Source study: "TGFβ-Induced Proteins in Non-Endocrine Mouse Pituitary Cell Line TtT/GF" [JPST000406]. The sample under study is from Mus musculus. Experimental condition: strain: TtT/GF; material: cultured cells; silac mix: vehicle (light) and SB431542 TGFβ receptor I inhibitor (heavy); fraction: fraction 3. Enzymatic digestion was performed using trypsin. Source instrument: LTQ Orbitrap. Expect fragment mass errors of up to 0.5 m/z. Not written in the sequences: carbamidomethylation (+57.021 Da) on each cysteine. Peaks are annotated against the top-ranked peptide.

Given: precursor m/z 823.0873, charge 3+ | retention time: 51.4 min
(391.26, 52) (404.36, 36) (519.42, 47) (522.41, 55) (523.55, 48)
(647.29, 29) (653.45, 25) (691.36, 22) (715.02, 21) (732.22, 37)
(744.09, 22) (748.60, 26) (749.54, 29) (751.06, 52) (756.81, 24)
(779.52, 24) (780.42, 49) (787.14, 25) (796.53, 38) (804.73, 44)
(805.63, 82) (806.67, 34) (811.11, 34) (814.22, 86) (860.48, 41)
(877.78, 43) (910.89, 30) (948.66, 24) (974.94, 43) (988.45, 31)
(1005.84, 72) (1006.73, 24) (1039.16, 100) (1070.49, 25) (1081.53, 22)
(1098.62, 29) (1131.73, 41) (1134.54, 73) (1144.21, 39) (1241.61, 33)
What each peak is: y3 +PLR[+6.0201] (391.26) | y4 +Q (519.42) | y5 +Q (647.29) | y6 +T (748.60) | y7 +E (877.78) | y11++ (691.36) | y15++ (948.66) | y17++ +QD (1070.49) | y18++ +G (1098.62) | y19+++ +A (756.81) | b13++ (732.22) | b15++ +QE (860.48) | b16++ +T (910.89) | b17++ +Q (974.94) | b18++ +Q (1039.16) | b20++ +PL (1144.21) | b14-H2O++ (787.14) | y8 or y16++ (1005.84) | y9 or y19++ (1134.54)
Peptide call: SLAGQDQEEQK[+6.0201]LEQETQQPLR[+6.0201] (very high, 99%)
Calculated monoisotopic mass: 2466.2389 Da; Error: +0.5 ppm; Cleavages seen: 12 of 20; Taxon: Mus musculus; Neutral mass: 2466.240 Da; Order not shown by the fragments: S1-L2, Q5-D6, Q7-Q10, K11-E13, P19-L20